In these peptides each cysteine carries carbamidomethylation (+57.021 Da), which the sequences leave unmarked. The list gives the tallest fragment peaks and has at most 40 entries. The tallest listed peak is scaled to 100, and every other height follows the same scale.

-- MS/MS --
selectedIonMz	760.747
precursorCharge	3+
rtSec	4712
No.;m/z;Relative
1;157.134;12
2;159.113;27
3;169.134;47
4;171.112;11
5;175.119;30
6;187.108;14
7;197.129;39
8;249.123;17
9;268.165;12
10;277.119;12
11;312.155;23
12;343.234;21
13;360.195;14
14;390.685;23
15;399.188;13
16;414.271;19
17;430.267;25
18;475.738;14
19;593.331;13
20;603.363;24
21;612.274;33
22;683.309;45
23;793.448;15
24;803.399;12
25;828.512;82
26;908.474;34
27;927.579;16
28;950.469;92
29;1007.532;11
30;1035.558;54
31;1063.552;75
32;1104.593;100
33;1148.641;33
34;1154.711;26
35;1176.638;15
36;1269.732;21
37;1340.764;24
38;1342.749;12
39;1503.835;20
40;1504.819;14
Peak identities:
m/z 1104.593: y10
m/z 950.469: b9
m/z 1063.552: b10
m/z 1035.558: a10
m/z 169.134: internal-PV-28
m/z 683.309: b6
m/z 197.129: internal-PV
m/z 908.474: y8
m/z 612.274: b5
m/z 1148.641: a11
m/z 430.267: y4
m/z 390.685: b7^2
m/z 312.155: internal-PVD
m/z 343.234: y3
m/z 793.448: y7
m/z 1176.638: b11
m/z 475.738: b9^2
m/z 399.188: internal-PVDS
m/z 593.331: y5
m/z 268.165: internal-PIG
m/z 1007.532: y9
m/z 171.112: internal-IG
Leading candidate: NRPEDAPIGLIPVDSLYSPVK, probability 99%
Elemental formula: C103H166N26O32; Explained intensity: 66%; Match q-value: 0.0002

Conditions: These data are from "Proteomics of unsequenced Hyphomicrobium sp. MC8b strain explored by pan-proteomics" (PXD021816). Sample from Hyphomicrobium sp. MC8b. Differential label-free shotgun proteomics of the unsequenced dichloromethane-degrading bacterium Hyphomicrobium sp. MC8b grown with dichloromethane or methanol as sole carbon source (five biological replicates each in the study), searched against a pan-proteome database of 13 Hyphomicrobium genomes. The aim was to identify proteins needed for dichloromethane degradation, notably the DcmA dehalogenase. Sample conditions: strain: MC8b; material: cells; medium: mineral minimal medium; time: exponential phase; genome: PRJEB40967. Cleaved with trypsin. Instrument used: Q Exactive HF.